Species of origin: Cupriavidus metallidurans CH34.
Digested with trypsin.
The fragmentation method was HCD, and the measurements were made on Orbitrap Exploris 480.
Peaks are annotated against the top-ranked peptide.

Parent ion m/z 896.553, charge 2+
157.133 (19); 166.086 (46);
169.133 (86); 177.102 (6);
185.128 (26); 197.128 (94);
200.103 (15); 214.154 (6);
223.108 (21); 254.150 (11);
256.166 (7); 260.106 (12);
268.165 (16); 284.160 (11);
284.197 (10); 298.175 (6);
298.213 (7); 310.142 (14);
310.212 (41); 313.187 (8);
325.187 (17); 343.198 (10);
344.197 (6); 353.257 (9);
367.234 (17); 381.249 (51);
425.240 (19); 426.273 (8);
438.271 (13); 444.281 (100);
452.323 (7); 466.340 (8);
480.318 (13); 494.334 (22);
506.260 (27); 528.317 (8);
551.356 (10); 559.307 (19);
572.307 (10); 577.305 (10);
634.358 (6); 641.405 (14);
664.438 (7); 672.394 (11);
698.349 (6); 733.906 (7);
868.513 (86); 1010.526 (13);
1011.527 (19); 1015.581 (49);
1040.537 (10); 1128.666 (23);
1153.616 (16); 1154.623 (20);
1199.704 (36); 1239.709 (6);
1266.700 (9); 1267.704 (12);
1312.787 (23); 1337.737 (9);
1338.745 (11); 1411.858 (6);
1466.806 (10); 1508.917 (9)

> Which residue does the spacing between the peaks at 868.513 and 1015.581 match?
Observed 147.068, residue mass 147.068, matched to phenylalanine (F).

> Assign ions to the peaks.
mz,ion
444.281,y4+
559.307,y5+ +D
672.394,y6+ +I
868.513,y8+ +PV
1015.581,y9+ +F
1128.666,y10+ +L
1199.704,y11+ +A
1312.787,y12+ +I
1411.858,y13+ +V
1508.917,y14+ +P
284.197,b3+ +LGI
381.249,b4+ +P
480.318,b5+ +V
664.438,b7+ +IA
426.273,y4-H2O+
353.257,a4+
452.323,a5+
268.165,int(GIP)
298.175,int(PSL)
298.213,int(IAL)
310.212,int(IPV)
344.197,int(FPV)
367.234,int(GIPV)
425.240,int(PVID)
494.334,int(PVIAL)
641.405,int(PVIALF)

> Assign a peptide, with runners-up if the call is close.
LGIPVIALFPVIDPSLK
Est. probability: 99%

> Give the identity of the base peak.
mz=444.281; ion=y4+; description=the last 4 residues (PSLK), charge 1+

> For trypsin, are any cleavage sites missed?
Missed sites: 0.

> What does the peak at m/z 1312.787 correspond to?
The peak at m/z 1312.787 is the ion y12+, which here means the last 12 residues (IALFPVIDPSLK), charge 1+.